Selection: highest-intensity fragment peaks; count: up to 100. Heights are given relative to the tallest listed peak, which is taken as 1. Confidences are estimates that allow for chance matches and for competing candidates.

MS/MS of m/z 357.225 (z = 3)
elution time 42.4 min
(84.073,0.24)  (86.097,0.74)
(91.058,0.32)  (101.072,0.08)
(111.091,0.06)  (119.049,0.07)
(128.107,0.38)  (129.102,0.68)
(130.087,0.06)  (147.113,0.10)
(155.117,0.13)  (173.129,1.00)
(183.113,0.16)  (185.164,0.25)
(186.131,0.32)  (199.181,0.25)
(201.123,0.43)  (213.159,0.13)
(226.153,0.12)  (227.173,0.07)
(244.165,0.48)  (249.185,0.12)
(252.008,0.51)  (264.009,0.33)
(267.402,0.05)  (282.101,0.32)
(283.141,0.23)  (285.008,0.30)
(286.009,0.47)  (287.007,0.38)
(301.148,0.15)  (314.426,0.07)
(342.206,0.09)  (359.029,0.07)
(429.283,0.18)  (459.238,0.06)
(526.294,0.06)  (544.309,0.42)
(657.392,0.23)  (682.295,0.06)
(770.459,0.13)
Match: VTVLIDGKPK [0.99]
PTMs: none | Elemental formula: C49H88N12O14 | Intensity explained: 47% | Bonds covered: 6 of 9 | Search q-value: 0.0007 | Species: Streptococcus pneumoniae | Observed mass: 1068.653 Da | Order not fixed by the main ion series: V1-T2, V3-L4, G7-K8
Matched peaks: 173.13 [a2], 86.10 [imm. L/I], 129.10 [y1-H2O], 244.17 [y2], 201.12 [b2], 544.31 [y5], 657.39 [y6], 429.28 [y4], 183.11 [b2-H2O], 301.15 [internal DGK], 226.15 [y2-H2O], 147.11 [y1], 130.09 [y1-NH3], 526.29 [y5-H2O]

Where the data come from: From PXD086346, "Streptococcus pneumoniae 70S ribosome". Origin (species): Streptococcus pneumoniae TIGR4. Recorded for this sample: strain: TIGR4; material: purified 70S ribosome; genotype: wild type; extract: in-gel trypsin digest, three gel slices. The digesting enzyme was trypsin. The spectra were recorded on Q Exactive HF.